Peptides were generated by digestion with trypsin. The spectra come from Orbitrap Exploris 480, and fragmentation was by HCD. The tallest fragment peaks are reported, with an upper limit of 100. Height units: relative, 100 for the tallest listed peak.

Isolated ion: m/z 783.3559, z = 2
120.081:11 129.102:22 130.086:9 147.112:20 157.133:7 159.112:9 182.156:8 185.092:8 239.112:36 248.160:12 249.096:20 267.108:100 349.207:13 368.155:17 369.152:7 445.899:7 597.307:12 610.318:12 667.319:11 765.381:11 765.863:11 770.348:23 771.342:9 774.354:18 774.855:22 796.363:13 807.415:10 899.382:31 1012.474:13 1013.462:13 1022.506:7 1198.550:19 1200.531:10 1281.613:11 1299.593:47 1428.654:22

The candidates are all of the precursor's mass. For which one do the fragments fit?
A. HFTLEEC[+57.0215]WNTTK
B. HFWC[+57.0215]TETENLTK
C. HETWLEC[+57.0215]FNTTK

Answer: C, HETWLEC[+57.0215]FNTTK. Matched fragment ions of the b and y series: 4 for A, 3 for B and 14 for C.

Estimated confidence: confident
Fragment ions: 120.081 imm F; 129.102 y1-H2O+; 130.086 y1-NH3+; 147.112 y1+; 239.112 a2+; 248.160 y2+; 249.096 b2-H2O+; 267.108 b2+; 349.207 y3+; 368.155 b3+; 610.318 y5+; 667.319 b5+; 770.348 y6+; 774.354 parent-H2O++; 774.855 parent-H2O++ 13C; 796.363 b6+; 899.382 y7+; 1012.474 y8+; 1198.550 y9+; 1299.593 y10+; 1428.654 y11+